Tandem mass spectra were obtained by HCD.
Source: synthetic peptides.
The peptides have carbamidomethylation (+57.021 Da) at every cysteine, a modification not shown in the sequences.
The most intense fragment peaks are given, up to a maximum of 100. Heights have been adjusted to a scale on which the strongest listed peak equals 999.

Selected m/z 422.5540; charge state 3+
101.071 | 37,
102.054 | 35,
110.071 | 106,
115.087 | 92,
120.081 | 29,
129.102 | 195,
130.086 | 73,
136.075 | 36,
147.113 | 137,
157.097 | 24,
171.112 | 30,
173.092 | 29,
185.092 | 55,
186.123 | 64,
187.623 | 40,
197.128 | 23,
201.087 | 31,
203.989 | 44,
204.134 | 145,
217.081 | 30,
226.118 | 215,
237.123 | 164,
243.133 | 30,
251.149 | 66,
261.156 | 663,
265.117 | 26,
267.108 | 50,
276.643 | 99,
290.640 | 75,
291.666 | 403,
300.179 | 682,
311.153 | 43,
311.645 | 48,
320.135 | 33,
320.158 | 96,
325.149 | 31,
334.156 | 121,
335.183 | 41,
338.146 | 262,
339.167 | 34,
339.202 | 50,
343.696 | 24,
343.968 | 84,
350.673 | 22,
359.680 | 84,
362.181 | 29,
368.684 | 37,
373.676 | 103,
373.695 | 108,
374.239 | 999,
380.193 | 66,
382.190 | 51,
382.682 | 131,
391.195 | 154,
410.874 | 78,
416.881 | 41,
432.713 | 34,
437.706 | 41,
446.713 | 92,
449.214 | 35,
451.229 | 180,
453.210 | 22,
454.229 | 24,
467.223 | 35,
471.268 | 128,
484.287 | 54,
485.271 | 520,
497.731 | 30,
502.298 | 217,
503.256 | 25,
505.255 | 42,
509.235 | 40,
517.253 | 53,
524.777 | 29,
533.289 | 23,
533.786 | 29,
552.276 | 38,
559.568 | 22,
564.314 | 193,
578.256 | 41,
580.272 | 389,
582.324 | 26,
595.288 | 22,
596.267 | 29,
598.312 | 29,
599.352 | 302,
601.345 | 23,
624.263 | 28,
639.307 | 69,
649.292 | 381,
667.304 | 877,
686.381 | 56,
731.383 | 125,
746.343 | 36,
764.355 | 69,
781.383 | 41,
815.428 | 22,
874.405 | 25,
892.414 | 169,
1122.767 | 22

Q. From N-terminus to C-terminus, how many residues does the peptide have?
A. The peptide has 12 residues.

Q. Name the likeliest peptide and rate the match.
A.
- AEHLESPQLGGK, 99%

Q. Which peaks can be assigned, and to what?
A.
101.071: immonium Q
102.054: immonium E
110.071: immonium H
129.102: y1-H2O
130.086: y1-NH3
147.113: y1
157.097: internal-SP-CO
171.112: internal-LG
173.092: a2
185.092: internal-SP
186.123: y2-H2O
187.623: y4^2
201.087: b2
204.134: y2
217.081: internal-ES
226.118: b4^2
243.133: internal-LE
251.149: internal-HL
261.156: y3
267.108: internal-EH
290.640: b5^2
291.666: y6-NH3^2
300.179: y6^2
320.135: b3-H2O
325.149: b6-H2O^2
334.156: b6^2
335.183: y7-NH3^2
338.146: b3
339.202: internal-PQL
343.696: y7^2
362.181: internal-EHL-H2O
373.676: b7-H2O^2
374.239: y4
380.193: internal-EHL
382.682: b7^2
416.881: precursor-NH3^3
437.706: b8-H2O^2
446.713: b8^2
451.229: b4
467.223: internal-HLES
485.271: y5-NH3
502.298: y5
503.256: b9^2
509.235: internal-EHLE
524.777: y10-NH3^2
533.289: y10^2
533.786: y10^2 13C
552.276: a5
580.272: b5
582.324: y6-NH3
599.352: y6
639.307: a6
649.292: b6-H2O
667.304: b6
686.381: y7
746.343: b7-H2O
764.355: b7
815.428: y8
874.405: b8-H2O
892.414: b8

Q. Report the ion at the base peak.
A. m/z 374.239: y4, the last 4 residues (LGGK), charge 1+.

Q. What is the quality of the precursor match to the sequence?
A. theoretical_mz=422.5543; error=-0.8 ppm.

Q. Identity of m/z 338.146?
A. At m/z 338.146 the ion is b3, which denotes the first 3 residues (AEH), charge 1+.